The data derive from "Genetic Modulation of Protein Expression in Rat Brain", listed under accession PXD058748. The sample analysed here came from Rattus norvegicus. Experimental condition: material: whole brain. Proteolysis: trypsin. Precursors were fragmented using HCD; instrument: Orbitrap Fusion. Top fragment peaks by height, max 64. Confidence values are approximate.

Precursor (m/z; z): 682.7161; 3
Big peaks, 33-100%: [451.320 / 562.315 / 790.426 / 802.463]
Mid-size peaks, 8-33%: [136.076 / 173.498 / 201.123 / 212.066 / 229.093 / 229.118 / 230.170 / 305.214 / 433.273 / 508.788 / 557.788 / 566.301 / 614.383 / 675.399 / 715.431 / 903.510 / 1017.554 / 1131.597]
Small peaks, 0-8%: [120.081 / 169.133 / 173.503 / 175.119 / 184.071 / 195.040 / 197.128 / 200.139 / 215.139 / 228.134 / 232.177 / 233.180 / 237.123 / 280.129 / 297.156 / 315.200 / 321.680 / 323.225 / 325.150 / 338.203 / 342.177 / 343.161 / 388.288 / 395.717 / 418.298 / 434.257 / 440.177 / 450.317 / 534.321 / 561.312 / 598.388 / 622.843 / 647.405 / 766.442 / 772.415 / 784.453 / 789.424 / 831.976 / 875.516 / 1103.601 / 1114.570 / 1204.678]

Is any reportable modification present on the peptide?
Yes, record a TMTpro tag on the N-terminus and a TMTpro tag on K12.

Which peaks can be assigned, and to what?
* 451.320 = y1
* 614.383 = y2
* 715.431 = y3
* 802.463 = y4
* 433.273 = b1
* 562.315 = b2
* 675.399 = b3
* 790.426 = b4
* 903.510 = b5
* 1017.554 = b6
* 1131.597 = b7
* 784.453 = y4-H2O
* 772.415 = b4-H2O
* 1114.570 = b7-NH3
* 534.321 = a2
* 647.405 = a3
* 875.516 = a5
* 1103.601 = a7
* 200.139 = internal IN-CO
* 201.123 = internal IS
* 228.134 = internal IN
* 229.093 = internal NN
* 229.118 = internal LD
* 342.177 = internal INN
* 343.161 = internal DIN
* 136.076 = immonium Y
* 305.214 = intact tag

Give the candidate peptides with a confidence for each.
{"[+304.2071]-QELDINNISTYK[+304.2071]": 0.99}

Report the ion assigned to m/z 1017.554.
m/z 1017.554 represents b6, namely the first 6 residues (QELDIN), charge 1+.